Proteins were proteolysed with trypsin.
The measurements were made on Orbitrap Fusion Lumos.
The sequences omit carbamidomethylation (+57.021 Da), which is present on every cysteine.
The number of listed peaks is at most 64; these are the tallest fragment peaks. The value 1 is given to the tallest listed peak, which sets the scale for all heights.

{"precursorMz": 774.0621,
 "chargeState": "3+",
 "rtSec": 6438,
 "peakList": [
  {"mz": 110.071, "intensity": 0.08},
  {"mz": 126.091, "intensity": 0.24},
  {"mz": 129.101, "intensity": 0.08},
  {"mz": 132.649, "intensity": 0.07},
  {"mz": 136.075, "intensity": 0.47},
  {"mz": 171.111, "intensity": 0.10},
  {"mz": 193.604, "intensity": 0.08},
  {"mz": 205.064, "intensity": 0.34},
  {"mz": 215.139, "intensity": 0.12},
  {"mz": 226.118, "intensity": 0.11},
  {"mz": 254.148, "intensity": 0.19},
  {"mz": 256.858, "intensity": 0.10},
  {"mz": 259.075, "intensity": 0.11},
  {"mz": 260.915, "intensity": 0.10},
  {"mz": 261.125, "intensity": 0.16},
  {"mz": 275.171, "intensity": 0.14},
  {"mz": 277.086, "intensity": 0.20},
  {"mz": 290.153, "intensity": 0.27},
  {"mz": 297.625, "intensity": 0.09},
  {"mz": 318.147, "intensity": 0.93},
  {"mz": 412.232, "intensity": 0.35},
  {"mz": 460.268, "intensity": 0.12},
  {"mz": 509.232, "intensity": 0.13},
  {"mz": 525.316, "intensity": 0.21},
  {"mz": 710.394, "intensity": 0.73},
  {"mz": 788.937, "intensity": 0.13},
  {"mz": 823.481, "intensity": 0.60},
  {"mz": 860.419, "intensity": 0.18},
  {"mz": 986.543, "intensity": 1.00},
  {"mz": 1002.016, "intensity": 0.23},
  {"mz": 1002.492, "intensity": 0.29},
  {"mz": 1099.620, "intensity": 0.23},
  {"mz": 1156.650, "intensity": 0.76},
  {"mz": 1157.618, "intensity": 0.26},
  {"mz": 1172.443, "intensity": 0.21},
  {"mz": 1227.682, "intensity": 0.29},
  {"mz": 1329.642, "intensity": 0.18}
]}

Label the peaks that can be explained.
110.071 = H immonium; 129.101 = y1-H2O; 136.075 = Y immonium; 205.064 = b2; 254.148 = b3-CH4SO; 259.075 = int EM(+15.99)-H2O; 275.171 = y3; 277.086 = int EM(+15.99); 290.153 = a3; 318.147 = b3; 412.232 = y4; 525.316 = y5; 710.394 = y7; 823.481 = y8; 860.419 = y16++; 986.543 = y9; 1002.016 = y19++; 1099.620 = y10; 1156.650 = y11; 1227.682 = y12

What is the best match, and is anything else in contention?
M(+15.99)GILGIEM(+15.99)ESAGLYLNAIHAGK, probability 0.99

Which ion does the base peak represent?
m/z 986.543 represents y9, namely the last 9 residues (YLNAIHAGK), charge 1+.

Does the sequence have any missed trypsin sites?
Zero missed sites.